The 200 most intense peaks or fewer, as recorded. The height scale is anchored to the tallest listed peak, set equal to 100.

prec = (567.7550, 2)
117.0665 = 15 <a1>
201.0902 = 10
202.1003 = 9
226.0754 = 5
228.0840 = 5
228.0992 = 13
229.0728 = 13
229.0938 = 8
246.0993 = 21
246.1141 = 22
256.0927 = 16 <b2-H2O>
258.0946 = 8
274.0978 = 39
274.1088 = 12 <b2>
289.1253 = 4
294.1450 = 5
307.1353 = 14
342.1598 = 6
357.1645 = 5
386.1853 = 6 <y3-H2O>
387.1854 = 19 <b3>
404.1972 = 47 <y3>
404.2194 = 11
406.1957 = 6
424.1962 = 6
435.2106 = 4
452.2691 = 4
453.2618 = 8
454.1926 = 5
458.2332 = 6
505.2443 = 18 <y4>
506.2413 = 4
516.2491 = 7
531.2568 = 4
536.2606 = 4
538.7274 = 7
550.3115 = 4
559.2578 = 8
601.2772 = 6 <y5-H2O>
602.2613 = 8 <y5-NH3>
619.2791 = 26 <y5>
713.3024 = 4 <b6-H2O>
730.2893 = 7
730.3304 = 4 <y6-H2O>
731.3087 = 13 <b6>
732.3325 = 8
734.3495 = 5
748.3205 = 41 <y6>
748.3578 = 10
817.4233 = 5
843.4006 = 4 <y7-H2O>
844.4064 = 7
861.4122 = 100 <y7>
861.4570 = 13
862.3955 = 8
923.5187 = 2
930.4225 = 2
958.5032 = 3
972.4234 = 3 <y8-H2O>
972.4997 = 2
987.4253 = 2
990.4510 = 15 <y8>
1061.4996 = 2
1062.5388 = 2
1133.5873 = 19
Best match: (+57.02)-SELENTPC(+57.02)K
Confidence in the match: 85%
Other possibilities: n/a
Chemical formula: C45H75N13O19S | Calculated monoisotopic mass: 1133.5023 Da | Error: -6.0 ppm | Intensity explained: 49% | Bond coverage: 6 of 8 | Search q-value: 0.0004 | Neutral mass: 1133.495 Da | Order not shown by the fragments: P7-K9

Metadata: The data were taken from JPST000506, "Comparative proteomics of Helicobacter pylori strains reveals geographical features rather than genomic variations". Recorded for this sample: organism: Helicobacter pylori. enzyme=trypsin.